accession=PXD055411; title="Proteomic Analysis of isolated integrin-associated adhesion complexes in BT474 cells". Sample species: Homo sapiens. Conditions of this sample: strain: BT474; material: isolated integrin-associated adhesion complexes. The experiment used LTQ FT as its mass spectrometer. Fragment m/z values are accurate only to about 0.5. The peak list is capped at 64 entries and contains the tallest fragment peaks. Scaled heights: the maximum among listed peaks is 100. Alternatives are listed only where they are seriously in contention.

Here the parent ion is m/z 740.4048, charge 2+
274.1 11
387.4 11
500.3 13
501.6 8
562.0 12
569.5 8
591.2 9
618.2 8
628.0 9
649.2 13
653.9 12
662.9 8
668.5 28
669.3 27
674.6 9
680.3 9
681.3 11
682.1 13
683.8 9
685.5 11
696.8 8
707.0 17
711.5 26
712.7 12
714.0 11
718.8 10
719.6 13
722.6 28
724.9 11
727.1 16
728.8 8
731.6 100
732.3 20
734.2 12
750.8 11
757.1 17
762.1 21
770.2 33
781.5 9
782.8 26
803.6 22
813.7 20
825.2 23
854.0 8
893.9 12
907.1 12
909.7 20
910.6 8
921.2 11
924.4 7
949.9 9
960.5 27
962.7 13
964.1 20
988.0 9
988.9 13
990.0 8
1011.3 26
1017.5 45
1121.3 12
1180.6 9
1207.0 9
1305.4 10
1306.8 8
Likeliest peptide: unidentified
Neutral mass: 1478.795 Da